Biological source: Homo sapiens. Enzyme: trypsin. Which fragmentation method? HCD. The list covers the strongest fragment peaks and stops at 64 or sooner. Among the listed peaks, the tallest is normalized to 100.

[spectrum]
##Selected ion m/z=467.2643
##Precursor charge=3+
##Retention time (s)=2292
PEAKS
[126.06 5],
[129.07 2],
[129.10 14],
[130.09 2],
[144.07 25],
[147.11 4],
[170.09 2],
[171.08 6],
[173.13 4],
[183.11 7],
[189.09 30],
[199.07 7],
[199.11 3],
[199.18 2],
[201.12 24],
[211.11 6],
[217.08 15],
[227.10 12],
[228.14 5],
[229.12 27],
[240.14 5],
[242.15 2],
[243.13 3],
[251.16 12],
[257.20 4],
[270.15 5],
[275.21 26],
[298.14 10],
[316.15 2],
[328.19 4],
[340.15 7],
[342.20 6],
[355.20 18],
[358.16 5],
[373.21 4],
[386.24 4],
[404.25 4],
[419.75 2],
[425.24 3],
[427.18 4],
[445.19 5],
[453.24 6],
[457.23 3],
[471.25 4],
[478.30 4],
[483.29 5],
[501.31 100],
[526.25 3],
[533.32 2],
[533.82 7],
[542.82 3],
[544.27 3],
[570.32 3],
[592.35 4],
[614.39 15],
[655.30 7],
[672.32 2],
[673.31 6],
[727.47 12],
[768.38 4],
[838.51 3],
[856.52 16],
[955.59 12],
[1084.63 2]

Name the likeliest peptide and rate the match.
DTVQ[Deamidated]VELIPEKK (0.99)

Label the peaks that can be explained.
501.31 y4, 189.09 a2, 229.12 internal VQ[Deamidated], 275.21 y2, 201.12 internal TV, 355.20 internal PEK, 856.52 y7, 217.08 b2, 614.39 y5, 129.10 y1-H2O, 727.47 y6, 955.59 y8, 251.16 y4++, 227.10 internal PE, 298.14 b3-H2O, 199.07 b2-H2O, 533.82 y9-H2O++, 655.30 b6-H2O, 183.11 internal TV-H2O, 340.15 internal Q[Deamidated]VE-H2O, 342.20 internal VEL, 673.31 b6, 483.29 y4-H2O, 358.16 internal Q[Deamidated]VE, 445.19 b4, 147.11 y1, 471.25 internal Q[Deamidated]VEL, 404.25 y3, 257.20 y2-H2O, 173.13 internal TV-CO, 478.30 y8++, 768.38 b7-H2O, 427.18 b4-H2O, 328.19 internal VQ[Deamidated]V, 386.24 y3-H2O, 592.35 y10++, 457.23 internal VQ[Deamidated]VE, 544.27 b5, 243.13 internal EL, 199.11 internal PE-CO, 526.25 b5-H2O, 838.51 y7-H2O, 542.82 y9++, 242.15 y4-H2O++, 1084.63 y9, 316.15 b3, 419.75 y7-H2O++, 130.09 y1-NH3

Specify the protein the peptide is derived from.
Sorting nexin-8 (SNX8, Q9Y5X2), residues 75 to 86.